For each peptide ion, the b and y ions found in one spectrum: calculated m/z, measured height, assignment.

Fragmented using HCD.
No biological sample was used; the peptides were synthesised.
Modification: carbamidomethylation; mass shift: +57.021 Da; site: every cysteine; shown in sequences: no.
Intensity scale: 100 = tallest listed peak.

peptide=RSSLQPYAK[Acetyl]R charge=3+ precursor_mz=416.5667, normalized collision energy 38
175.119: 26 y(1)+
208.634: 3 y(3)++
244.140: 4 b(2)+
331.172: 37 b(3)+
338.692: 6 y(5)++
345.224: 8 y(2)+
416.262: 100 y(3)+
444.257: 44 b(4)+
546.296: 3 y(9)++
572.315: 17 b(5)+
579.325: 25 y(4)+
676.378: 51 y(5)+

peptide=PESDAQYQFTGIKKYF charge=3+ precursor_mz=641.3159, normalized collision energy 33
166.086: 100 y(1)+
227.103: 83 b(2)+
293.173: 3 y(4)++
314.135: 20 b(3)+
329.150: 48 y(2)+
349.715: 2 y(5)++
378.226: 12 y(6)++
428.750: 37 y(7)++
429.162: 33 b(4)+
457.245: 46 y(3)+
500.199: 20 b(5)+
502.284: 19 y(8)++
585.340: 51 y(4)+
628.257: 59 b(6)+
647.845: 13 y(10)++
698.424: 8 y(5)+
755.445: 45 y(6)+
791.321: 27 b(7)+
856.493: 59 y(7)+
919.379: 4 b(8)+
1003.561: 40 y(8)+
1294.683: 5 y(10)+

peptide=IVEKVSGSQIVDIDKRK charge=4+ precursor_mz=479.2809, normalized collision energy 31
147.113: 15 y(1)+
213.160: 39 b(2)+
216.158: 16 y(3)++
273.672: 3 y(4)++
303.214: 16 y(2)+
330.214: 30 y(5)++
342.202: 3 b(3)+
357.213: 28 b(7)++
372.224: 2 y(9)+++
387.727: 22 y(6)++
401.235: 4 y(10)+++
431.309: 53 y(3)+
437.261: 43 y(7)++
449.253: 2 y(12)+++
464.759: 6 b(9)++
470.297: 3 b(4)+
482.275: 2 y(13)+++
493.803: 32 y(8)++
521.301: 2 b(10)++
524.974: 46 y(14)+++
546.336: 28 y(4)+
557.833: 10 y(9)++
567.988: 32 y(15)+++
569.366: 3 b(5)+
601.011: 71 y(16)+++
601.349: 100 y(10)++
628.348: 2 b(12)++
629.859: 25 y(11)++
659.420: 20 y(5)+
673.375: 97 y(12)++
713.419: 3 b(7)+
722.910: 87 y(13)++
774.447: 59 y(6)+
786.957: 29 y(14)++
800.451: 4 b(8)+
851.478: 5 y(15)++
873.515: 37 y(7)+
928.510: 10 b(9)+
986.599: 10 y(8)+
1114.658: 1 y(9)+

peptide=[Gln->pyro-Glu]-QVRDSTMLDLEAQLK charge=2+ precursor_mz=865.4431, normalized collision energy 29
147.113: 28 y(1)+
260.197: 36 y(2)+
388.255: 9 y(3)+
459.293: 36 y(4)+
571.779: 10 b(10)++
636.300: 41 b(11)++
671.819: 10 b(12)++
701.419: 23 y(6)+
801.356: 9 b(7)+
914.440: 26 b(8)+
1029.467: 100 b(9)+
1142.551: 32 b(10)+
1271.594: 48 b(11)+
1342.631: 35 b(12)+
1470.689: 52 b(13)+
1583.773: 32 b(14)+

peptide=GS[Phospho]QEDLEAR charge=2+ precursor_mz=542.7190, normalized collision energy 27
175.119: 14 y(1)+
225.027: 2 b(2)+
246.156: 70 y(2)+
375.199: 46 y(3)+
430.709: 9 y(7)++
488.283: 48 y(4)+
603.310: 91 y(5)+
732.352: 100 y(6)+
860.411: 5 y(7)+

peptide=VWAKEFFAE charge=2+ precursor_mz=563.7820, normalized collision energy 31
148.060: 74 y(1)+
219.098: 53 y(2)+
286.155: 56 b(2)+
357.192: 7 b(3)+
366.166: 7 y(3)+
381.203: 2 b(6)++
454.737: 4 b(7)++
485.287: 1 b(4)+
490.255: 1 b(8)++
513.234: 4 y(4)+
514.248: 7 y(8)++
614.330: 6 b(5)+
642.277: 2 y(5)+
761.398: 14 b(6)+
770.372: 18 y(6)+
841.409: 100 y(7)+
908.466: 27 b(7)+
979.504: 14 b(8)+
1027.488: 26 y(8)+

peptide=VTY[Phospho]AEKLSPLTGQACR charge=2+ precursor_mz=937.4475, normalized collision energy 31
175.119: 9 y(1)+
201.123: 3 b(2)+
444.153: 13 b(3)+
515.190: 24 b(4)+
591.267: 13 y(5)+
615.835: 3 y(11)++
644.233: 26 b(5)+
772.328: 14 b(6)+
805.398: 15 y(7)+
837.389: 16 y(14)++
885.412: 26 b(7)+
887.913: 16 y(15)++
902.451: 88 y(8)+
972.444: 19 b(8)+
989.483: 100 y(9)+
1102.567: 67 y(10)+
1230.662: 26 y(11)+
1359.705: 12 y(12)+
1430.742: 4 y(13)+

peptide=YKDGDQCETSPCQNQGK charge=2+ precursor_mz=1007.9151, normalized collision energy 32
204.134: 24 y(2)+
292.166: 22 b(2)+
332.193: 19 y(3)+
407.193: 17 b(3)+
446.236: 24 y(4)+
574.294: 11 y(5)+
579.241: 33 b(5)+
707.299: 7 b(6)+
734.325: 13 y(6)+
831.378: 100 y(7)+
867.330: 11 b(7)+
918.410: 48 y(8)+
926.383: 19 y(16)++
934.862: 6 b(16)++
996.373: 13 b(8)+
1019.457: 33 y(9)+
1097.420: 22 b(9)+
1148.500: 20 y(10)+
1184.452: 26 b(10)+
1308.531: 22 y(11)+
1436.589: 15 y(12)+
1569.594: 7 b(13)+
1608.638: 13 y(14)+
1723.665: 20 y(15)+

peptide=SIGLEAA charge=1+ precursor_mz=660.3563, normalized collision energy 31
161.092: 3 y(2)+
201.123: 27 b(2)+
258.145: 100 b(3)+
290.135: 34 y(3)+
371.229: 44 b(4)+
403.219: 13 y(4)+
460.240: 27 y(5)+
500.271: 83 b(5)+
571.309: 43 b(6)+

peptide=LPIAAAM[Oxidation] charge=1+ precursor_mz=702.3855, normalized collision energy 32
166.053: 64 y(1)+
211.144: 96 b(2)+
237.090: 66 y(2)+
324.228: 100 b(3)+
395.265: 93 b(4)+
466.302: 76 b(5)+
537.340: 22 b(6)+